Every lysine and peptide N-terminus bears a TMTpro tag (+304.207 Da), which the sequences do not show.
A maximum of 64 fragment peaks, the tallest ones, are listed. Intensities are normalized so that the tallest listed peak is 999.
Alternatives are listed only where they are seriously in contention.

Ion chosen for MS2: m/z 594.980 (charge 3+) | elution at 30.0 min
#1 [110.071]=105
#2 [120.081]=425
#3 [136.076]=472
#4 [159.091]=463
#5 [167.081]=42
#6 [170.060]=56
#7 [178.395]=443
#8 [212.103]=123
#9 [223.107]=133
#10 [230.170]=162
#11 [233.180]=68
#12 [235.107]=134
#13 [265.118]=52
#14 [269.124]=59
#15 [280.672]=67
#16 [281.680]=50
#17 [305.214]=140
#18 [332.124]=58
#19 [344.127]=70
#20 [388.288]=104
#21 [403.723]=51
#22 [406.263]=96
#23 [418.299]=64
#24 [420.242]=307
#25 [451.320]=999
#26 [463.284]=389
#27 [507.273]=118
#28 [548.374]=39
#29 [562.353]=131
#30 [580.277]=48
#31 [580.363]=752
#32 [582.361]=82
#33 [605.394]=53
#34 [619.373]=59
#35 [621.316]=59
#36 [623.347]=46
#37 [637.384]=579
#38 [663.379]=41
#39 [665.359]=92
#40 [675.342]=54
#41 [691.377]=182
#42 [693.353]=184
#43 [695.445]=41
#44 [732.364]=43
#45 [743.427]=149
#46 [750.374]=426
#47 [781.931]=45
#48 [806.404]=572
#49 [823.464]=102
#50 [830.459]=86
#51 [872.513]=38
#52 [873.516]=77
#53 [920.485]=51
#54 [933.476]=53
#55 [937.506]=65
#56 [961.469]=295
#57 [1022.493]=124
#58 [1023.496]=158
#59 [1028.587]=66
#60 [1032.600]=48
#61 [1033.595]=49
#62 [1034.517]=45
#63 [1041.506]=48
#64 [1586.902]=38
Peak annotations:
120.08 → F immonium
136.08 → Y immonium
235.11 → internal FS
281.68 → y2-H2O²⁺
305.21 → tag ion
344.13 → internal PMD
406.26 → b1
451.32 → y1
463.28 → b2
562.35 → y2-H2O
580.36 → y2
663.38 → a4
691.38 → b4
743.43 → y3
806.40 → b5
830.46 → y4
1022.49 → b7-H2O
1023.50 → b7-H2O isotope
First choice: TGPMDFSYEK
Confidence: 99%
Molecular formula: C68[13C]14H125N13[15N]4O24S; Calculated monoisotopic mass: 1781.9155 Da; Share of listed intensity explained: 48%; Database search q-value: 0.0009; Residues the ladder does not order: P3-M4

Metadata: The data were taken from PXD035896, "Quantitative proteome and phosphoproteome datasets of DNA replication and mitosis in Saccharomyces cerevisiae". Taxonomy: Saccharomyces cerevisiae. Sample details: strain: W303; material: cells; genotype: wild type; medium: YEPD (yeast extract, peptone, glucose); method: TMT isobaric labelling. Protein cleavage by trypsin. The experiment used HCD for fragmentation.